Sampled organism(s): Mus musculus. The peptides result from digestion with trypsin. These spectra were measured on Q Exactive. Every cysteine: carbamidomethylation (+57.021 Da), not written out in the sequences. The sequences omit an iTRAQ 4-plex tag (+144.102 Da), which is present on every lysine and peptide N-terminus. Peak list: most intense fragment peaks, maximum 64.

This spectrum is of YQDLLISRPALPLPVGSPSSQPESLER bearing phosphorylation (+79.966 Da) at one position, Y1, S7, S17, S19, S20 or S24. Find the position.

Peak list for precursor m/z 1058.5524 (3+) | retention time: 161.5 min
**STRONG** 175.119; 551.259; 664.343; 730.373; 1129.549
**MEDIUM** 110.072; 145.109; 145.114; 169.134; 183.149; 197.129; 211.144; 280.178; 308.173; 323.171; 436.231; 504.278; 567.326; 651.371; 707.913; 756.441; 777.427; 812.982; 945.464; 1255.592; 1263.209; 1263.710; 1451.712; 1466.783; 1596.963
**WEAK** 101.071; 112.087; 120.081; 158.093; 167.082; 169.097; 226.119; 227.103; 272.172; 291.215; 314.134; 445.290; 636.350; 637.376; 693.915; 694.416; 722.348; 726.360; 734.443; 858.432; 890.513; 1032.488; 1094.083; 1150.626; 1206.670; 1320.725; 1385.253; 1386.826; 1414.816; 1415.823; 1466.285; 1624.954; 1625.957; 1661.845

S17 is the modified position, so the peptide reads YQDLLISRPALPLPVGS[Phospho]PSSQPESLER. S17, not S19, is consistent with y9+ at 1032.488 and y10+ at 1129.549. Take y8+ at 945.464, y9+ at 1032.488 and y10+ at 1129.549: this evidence fits S17 and not S20. The modification must be on S17, not on S24, to fit y4+ at 504.278, y6+ at 730.373 and y10+ at 1129.549.

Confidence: confident
Annotated peaks:
101.071 imm Q
112.087 imm R-NH3
145.109 tag ion
158.093 y1-NH3+
169.097 internal-PA
169.134 internal-PV-CO
175.119 y1+
183.149 internal-LP-CO
197.129 internal-PV
211.144 internal-LP
226.119 internal-QP
227.103 internal-PE
280.178 a1+
308.173 b1+
314.134 internal-PES
436.231 b2+
504.278 y4+
551.259 b3+
567.326 b8++
636.350 a4+
651.371 b10++
664.343 b4+
707.913 b11++
726.360 y14-H3PO4++
730.373 y6+
756.441 b12++
777.427 b5+
812.982 b13++
858.432 y7+
890.513 b6+
945.464 y8+
1032.488 y9+
1129.549 y10+
1206.670 y23-H3PO4++
1255.592 y12-H3PO4+
1263.209 y24-H3PO4++
1263.710 y24-H3PO4++ isotope
1320.725 y25-H3PO4++
1386.826 a11+
1414.816 b11+
1415.823 b11+ isotope
1451.712 y14-H3PO4+
1596.963 a13+
1624.954 b13+
1625.957 b13+ isotope
1661.845 y16-H3PO4+